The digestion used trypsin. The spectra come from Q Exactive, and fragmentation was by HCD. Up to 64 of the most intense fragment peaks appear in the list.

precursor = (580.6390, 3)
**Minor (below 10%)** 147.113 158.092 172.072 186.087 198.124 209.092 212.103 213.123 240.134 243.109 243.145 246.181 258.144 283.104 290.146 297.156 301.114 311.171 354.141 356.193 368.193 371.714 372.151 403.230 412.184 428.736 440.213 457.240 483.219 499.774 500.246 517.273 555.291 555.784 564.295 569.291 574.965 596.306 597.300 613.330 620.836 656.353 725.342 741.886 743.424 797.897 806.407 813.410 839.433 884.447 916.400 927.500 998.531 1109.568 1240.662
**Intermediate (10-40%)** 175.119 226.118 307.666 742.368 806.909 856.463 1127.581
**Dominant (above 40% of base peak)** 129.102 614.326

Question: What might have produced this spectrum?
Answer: KEGNAIEAANKPNIDR (confidence 99%)

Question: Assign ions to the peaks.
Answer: 158.09: y1-NH3, 172.07: int GN, 175.12: y1, 186.09: int NA, 212.10: int PN, 240.13: b2-H2O, 243.11: int GNA, 243.15: int NK, 258.14: b2, 283.10: int EGN-H2O, 290.15: y2, 297.16: b3-H2O, 301.11: int EGN, 307.67: y5 2+, 356.19: int GNAI, 371.71: y6 2+, 372.15: int EGNA, 403.23: y3, 412.18: b4-NH3, 428.74: y7 2+, 440.21: int PNID, 483.22: b5-NH3, 499.77: y9 2+, 500.25: b5, 517.27: y4, 555.78: y10-NH3 2+, 564.30: y10 2+, 574.97: precursor-NH3 3+, 596.31: b6-NH3, 597.30: y5-NH3, 613.33: b6, 614.33: y5, 620.84: y11 2+, 656.35: y12 2+, 725.34: b7-NH3, 741.89: y14 2+, 742.37: b7, 797.90: y15-NH3 2+, 806.41: y15 2+, 806.91: y15 2+ 13C, 813.41: b8, 839.43: y7-NH3, 856.46: y7, 884.45: b9, 927.50: y8, 998.53: y9, 1127.58: y10, 1240.66: y11

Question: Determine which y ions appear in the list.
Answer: y1, y2, y3, y4, y5, y6, y7, y8, y9, y10, y11, y12, y14 and y15.

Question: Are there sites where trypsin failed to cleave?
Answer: 1 in total, after K1.